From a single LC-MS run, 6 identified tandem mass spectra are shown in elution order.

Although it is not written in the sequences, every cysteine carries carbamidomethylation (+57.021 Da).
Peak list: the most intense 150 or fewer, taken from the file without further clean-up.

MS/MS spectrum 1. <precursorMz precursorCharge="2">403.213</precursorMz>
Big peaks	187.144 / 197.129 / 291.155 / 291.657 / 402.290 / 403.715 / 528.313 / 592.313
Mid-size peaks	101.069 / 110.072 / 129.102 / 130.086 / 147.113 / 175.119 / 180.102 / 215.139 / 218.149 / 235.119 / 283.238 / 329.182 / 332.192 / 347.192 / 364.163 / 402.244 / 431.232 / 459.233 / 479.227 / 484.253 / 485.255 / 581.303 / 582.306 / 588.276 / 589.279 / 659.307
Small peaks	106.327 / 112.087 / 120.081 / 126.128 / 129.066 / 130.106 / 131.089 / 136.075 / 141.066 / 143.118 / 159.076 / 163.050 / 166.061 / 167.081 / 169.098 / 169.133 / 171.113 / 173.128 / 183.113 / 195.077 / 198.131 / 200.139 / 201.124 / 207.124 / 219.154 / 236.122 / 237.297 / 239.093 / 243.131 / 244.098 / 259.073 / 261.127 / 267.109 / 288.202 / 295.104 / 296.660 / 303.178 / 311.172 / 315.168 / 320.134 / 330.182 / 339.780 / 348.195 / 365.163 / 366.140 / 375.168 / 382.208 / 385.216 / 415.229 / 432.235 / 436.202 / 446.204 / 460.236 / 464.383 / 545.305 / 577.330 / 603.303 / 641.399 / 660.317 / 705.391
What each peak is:
- y1, 147.113
- y2, 218.149
- y3, 347.192
- y4, 484.253
- y5, 581.303
- y5²⁺, 291.155
- b4, 459.233
- b5, 588.276
- b6, 659.307
- y1-H2O, 129.102
- y1-NH3, 130.086
- y2-H2O, 200.139
- y2-NH3, 201.124
- y3-H2O, 329.182
- a2, 197.129
- internal PHE, 364.163
- imm Q, 101.069
- imm H, 110.072
- y1-H2O+i, 130.106
- y1-NH3+i, 131.089
- a2+i, 198.131
- y2+i, 219.154
- y3-H2O+i, 330.182
- y3+i, 348.195
- internal PHE+i, 365.163
- b4+i, 460.236
- y4+i, 485.255
- y5+i, 582.306
- b5+i, 589.279
Top hit: (pyro)-QLPHEAK
Confidence: high
Matched intensity: 29% | Observed mass: 804.411 Da

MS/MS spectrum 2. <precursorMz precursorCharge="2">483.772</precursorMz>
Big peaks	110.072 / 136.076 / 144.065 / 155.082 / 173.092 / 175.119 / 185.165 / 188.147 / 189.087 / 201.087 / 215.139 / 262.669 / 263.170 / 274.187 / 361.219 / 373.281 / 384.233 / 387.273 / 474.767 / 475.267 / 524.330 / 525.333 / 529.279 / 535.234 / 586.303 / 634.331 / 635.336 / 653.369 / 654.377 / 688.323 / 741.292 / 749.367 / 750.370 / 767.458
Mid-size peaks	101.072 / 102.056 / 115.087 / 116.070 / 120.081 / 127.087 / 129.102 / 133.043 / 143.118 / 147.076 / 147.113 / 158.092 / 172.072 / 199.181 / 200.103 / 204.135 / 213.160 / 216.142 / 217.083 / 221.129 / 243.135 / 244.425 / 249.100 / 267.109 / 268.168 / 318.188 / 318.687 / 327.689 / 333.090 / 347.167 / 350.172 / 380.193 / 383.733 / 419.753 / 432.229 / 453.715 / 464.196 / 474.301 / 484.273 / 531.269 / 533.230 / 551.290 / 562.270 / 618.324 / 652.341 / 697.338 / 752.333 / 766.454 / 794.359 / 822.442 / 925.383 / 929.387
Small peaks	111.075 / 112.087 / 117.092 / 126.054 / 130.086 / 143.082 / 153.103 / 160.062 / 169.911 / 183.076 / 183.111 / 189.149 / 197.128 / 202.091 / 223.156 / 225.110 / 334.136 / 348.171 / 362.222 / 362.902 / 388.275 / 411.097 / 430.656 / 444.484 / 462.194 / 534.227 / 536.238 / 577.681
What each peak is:
- y1, 175.119
- y2, 274.187
- y3, 387.273
- y4, 524.330
- y4²⁺, 262.669
- y5, 653.369
- y6, 766.454
- y6²⁺, 383.733
- b2, 201.087
- y1-NH3, 158.092
- y5-H2O²⁺, 318.188
- b2-H2O, 183.076
- b5-H2O, 562.270
- a1, 102.056
- a2, 173.092
- precursor-H2O²⁺, 474.767
- internal IEH, 380.193
- imm H, 110.072
- imm R-NH3, 112.087
- imm H+i, 111.075
- b2+i, 202.091
- y3+i, 388.275
- y4+i, 525.333
- y5+i, 654.377
Top hit: EAIEHIVR
Confidence: high
Matched intensity: 28% | Observed mass: 965.529 Da

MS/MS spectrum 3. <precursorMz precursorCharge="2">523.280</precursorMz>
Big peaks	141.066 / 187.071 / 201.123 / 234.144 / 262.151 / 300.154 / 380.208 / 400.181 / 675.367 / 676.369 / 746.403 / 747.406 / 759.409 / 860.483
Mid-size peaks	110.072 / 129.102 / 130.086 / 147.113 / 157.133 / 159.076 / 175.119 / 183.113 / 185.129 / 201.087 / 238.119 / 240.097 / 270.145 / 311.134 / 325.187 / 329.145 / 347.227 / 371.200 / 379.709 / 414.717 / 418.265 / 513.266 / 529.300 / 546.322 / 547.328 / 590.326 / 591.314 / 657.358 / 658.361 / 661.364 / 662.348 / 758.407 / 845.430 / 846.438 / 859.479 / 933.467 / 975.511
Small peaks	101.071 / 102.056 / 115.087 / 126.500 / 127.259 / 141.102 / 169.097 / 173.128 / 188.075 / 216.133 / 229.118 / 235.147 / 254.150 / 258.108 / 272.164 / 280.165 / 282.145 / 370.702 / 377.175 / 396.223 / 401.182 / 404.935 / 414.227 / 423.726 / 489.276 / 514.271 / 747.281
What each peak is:
- y1, 147.113
- y2, 234.144
- y3, 347.227
- y4, 418.265
- y5, 546.322
- y6, 675.367
- y7, 746.403
- y8, 859.479
- b2, 187.071
- b3, 300.154
- y1-H2O, 129.102
- y1-NH3, 130.086
- y2-H2O, 216.133
- y5-NH3, 529.300
- y6-H2O, 657.358
- b3-H2O, 282.145
- a2, 159.076
- internal LA-CO, 157.133
- internal IS-CO, 173.128
- internal IS-H2O, 183.113
- internal LA, 185.129
- internal AE, 201.087
- internal IS, 201.123
- internal DL, 229.118
- internal EQ-H2O, 240.097
- internal EQ, 258.108
- internal AEQ-H2O, 311.134
- internal AEQ, 329.145
- internal AEQA, 400.181
- imm Q, 101.071
- imm E, 102.056
- b2+i, 188.075
- y2+i, 235.147
- internal AEQA+i, 401.182
- y5+i, 547.328
- y6-H2O+i, 658.361
- y6+i, 676.369
- y7+i, 747.406
Top hit: ADLAEQAISK
Confidence: high
Matched intensity: 63% | Observed mass: 1044.545 Da

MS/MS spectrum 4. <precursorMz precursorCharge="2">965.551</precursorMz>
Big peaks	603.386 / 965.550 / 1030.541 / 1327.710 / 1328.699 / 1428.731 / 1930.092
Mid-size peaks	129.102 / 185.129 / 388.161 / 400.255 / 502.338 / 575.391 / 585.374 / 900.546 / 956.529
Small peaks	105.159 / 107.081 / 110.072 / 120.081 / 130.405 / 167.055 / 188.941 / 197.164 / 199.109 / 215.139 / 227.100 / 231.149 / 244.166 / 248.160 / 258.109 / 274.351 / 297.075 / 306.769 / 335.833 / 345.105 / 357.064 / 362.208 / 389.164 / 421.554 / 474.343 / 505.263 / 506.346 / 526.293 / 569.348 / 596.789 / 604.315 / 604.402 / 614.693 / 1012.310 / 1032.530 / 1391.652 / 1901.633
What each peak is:
- y2, 248.160
- y4, 505.263
- y9, 1030.541
- y12, 1327.710
- b4, 502.338
- b5, 603.386
- b8, 900.546
- y1-H2O, 129.102
- b5-H2O, 585.374
- a4, 474.343
- a5, 575.391
- precursor²⁺, 965.550
- precursor, 1930.092
- internal TP, 199.109
- internal LT, 215.139
- internal PE, 227.100
- internal QE, 258.109
- internal FLT, 362.208
- imm F, 120.081
Top hit: KIFLTPTVPESIVQETK
Confidence: fairly high
Matched intensity: 62% | Observed mass: 1929.087 Da

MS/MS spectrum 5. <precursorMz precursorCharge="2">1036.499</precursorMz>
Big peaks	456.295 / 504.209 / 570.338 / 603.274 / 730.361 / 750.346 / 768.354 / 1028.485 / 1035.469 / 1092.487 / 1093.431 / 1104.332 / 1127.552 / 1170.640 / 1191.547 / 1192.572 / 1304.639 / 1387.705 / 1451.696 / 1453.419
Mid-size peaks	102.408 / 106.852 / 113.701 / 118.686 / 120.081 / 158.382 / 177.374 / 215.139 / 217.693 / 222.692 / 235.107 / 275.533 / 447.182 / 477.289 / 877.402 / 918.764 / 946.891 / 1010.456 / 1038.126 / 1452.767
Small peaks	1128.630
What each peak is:
- y4, 456.295
- y5, 570.338
- y6, 730.361
- y7, 877.402
- y9, 1092.487
- y10, 1191.547
- y11, 1304.639
- y12, 1451.696
- b7, 768.354
- y9-CH4SO, 1028.485
- y10-CH4SO, 1127.552
- y12-CH4SO, 1387.705
- b4-H2O, 447.182
- b5-H2O, 504.209
- b6-H2O, 603.274
- b7-H2O, 750.346
- a2, 235.107
- imm F, 120.081
Top hit: DFTTGVFIVNTM(ox)CNPALR
Confidence: fairly high
Matched intensity: 67% | Observed mass: 2070.983 Da

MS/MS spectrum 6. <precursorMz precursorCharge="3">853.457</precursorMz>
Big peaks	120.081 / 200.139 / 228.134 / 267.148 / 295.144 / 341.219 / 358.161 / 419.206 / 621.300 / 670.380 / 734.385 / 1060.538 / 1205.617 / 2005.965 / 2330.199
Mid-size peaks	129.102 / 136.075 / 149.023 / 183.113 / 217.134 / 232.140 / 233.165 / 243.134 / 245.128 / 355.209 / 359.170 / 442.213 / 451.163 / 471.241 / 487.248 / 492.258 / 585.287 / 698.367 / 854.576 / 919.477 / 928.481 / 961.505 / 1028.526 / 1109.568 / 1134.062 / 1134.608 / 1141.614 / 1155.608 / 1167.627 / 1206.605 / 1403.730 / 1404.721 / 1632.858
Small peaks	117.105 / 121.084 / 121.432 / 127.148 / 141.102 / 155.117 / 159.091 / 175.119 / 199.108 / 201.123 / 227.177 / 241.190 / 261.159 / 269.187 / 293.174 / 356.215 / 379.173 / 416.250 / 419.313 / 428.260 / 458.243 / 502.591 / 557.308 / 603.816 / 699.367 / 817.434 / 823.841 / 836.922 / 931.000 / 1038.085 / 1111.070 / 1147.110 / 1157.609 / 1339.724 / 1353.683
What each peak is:
- y1, 175.119
- y2, 232.140
- y3, 379.173
- y4, 492.258
- y5, 621.300
- y6, 734.385
- y8, 961.505
- y10, 1205.617
- y12, 1403.730
- y14, 1632.858
- y16²⁺, 931.000
- y19²⁺, 1109.568
- b2, 228.134
- b3, 341.219
- b5, 585.287
- b6, 698.367
- b10, 1155.608
- y4-CH4SO, 428.260
- y12-CH4SO, 1339.724
- y20-NH3²⁺, 1157.609
- a2, 200.139
- internal TP, 199.108
- internal PF-CO, 217.134
- internal II, 227.177
- internal IE, 243.134
- internal PF, 245.128
- internal IIE, 356.215
- internal IED, 358.161
- internal PFN, 359.170
- internal IIED, 471.241
- imm F, 120.081
- imm F+i, 121.084
- b6+i, 699.367
Top hit: NIIEDILDKTPTPFNILELM(ox)GR
Confidence: high
Matched intensity: 52% | Observed mass: 2557.349 Da

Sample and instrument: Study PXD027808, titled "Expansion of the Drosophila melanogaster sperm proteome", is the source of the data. The sample under study is from Drosophila melanogaster. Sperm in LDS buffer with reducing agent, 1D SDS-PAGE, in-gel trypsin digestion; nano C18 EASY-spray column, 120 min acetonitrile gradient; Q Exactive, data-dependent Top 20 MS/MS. Sample details: strain: w1118; material: sperm from seminal vesicles; time: 7 days old; medium: cornmeal medium. Proteins were proteolysed with trypsin. MS used: Q Exactive.